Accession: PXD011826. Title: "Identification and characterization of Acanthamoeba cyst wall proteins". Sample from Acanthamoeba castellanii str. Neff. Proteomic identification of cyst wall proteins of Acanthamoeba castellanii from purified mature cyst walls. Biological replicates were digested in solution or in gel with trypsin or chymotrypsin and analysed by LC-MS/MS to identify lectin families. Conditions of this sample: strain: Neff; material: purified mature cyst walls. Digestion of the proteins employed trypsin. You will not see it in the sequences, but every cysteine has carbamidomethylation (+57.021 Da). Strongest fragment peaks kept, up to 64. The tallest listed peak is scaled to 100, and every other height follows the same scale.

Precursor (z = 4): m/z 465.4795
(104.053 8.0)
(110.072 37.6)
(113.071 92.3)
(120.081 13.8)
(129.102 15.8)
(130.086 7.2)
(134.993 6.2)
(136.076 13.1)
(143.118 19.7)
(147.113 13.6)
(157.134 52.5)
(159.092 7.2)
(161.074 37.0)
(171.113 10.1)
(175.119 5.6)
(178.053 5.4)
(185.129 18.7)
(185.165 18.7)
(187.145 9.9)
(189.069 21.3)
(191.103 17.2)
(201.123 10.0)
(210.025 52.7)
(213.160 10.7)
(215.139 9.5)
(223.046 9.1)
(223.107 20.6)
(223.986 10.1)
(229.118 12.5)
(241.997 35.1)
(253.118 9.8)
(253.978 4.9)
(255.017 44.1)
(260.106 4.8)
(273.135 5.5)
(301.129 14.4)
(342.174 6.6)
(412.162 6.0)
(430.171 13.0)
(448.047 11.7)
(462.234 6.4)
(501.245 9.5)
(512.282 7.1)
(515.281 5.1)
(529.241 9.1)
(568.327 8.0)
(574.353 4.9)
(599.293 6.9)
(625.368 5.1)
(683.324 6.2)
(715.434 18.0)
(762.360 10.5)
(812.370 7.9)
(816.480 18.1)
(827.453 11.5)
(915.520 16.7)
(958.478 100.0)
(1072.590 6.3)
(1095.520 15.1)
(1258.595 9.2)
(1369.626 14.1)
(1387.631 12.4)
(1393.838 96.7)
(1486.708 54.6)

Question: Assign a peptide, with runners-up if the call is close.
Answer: GMALVEYHPVYHWEK
Confidence: firm, 99%
Close rivals: none

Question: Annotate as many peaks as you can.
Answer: y1 at 147.113; y3 at 462.234; y4 at 599.293; y5 at 762.360; y7 at 958.478; y9 at 1258.595; y10 at 1387.631; y11 at 1486.708; b2 at 189.069; b3 at 260.106; y1-18 at 129.102; y1-17 at 130.086; y3-17^2 at 223.107; y10-18 at 1369.626; a2 at 161.074; int EYH-18 at 412.162; int EYH at 430.171; int VEYH at 529.241; int PVYHW at 683.324; int PVYHWE at 812.370; M immonium at 104.053; H immonium at 110.072; Y immonium at 136.076; W immonium at 159.092